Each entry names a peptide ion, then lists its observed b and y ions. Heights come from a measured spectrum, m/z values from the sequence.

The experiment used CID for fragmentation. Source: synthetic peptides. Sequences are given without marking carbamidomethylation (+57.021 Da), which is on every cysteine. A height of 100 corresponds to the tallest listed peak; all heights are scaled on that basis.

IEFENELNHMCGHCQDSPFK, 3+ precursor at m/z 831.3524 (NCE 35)
243.13,2[b2] 294.18,2[y2] 390.20,3[b3] 391.23,4[y3] 441.19,3[y7^2+] 478.27,21[y4]
509.72,3[y8^2+] 519.24,2[b4] 538.23,2[y9^2+] 593.29,2[y5] 618.25,4[y10^2+] 629.28,2[b10^2+]
633.29,3[b5] 683.77,6[y11^2+] 709.30,4[b11^2+] 721.35,5[y6] 752.30,8[y12^2+] 762.33,2[b6]
806.34,8[b13^2+] 809.32,18[y13^2+] 865.86,14[y14^2+] 875.41,3[b7] 881.38,7[y7] 886.35,8[b14^2+]
930.38,11[y15^2+] 950.38,3[b15^2+] 987.41,35[y16^2+] 989.46,3[b8] 1007.90,35[b16^2+] 1018.44,3[y8]
1051.41,17[b17^2+] 1075.46,3[y9] 1099.94,3[b18^2+] 1125.46,100[y18^2+] 1126.52,22[b9] 1173.47,10[b19^2+]
1189.98,9[y19^2+] 1235.49,3[y10] 1257.56,2[b10] 1366.53,1[y11]

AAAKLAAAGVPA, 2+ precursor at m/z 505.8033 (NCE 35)
187.11,37[y2] 342.21,1[b4] 343.20,2[y4] 399.25,3[y9^2+] 412.75,3[b10^2+] 414.23,4[y5]
461.28,5[b11^2+] 470.28,3[y11^2+] 485.27,4[y6] 526.33,3[b6] 597.37,5[b7] 668.41,4[b8]
669.39,3[y8] 725.43,2[b9] 824.50,100[b10]

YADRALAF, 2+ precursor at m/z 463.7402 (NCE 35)
166.09,53[y1] 235.11,10[b2] 237.12,44[y2] 345.68,4[b6^2+] 346.69,2[y6^2+] 350.13,8[b3]
381.20,17[b7^2+] 382.21,14[y7^2+] 421.24,2[y4] 506.24,3[b4] 577.27,10[b5] 690.36,73[b6]
692.37,28[y6] 761.39,100[b7] 763.41,6[y7]

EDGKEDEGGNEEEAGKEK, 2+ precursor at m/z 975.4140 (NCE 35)
430.19,1[b4] 532.31,7[y5] 638.79,3[y12^2+] 661.35,4[y6] 674.26,8[b6] 760.82,1[y14^2+]
790.39,4[y7] 824.87,1[y15^2+] 853.38,100[y16^2+] 902.36,12[b17^2+] 910.89,5[y17^2+] 919.44,8[y8]
1090.50,2[y10] 1147.52,21[y11] 1160.43,1[b11] 1276.57,23[y12] 1391.59,16[y13] 1418.52,5[b13]
1674.67,4[b16]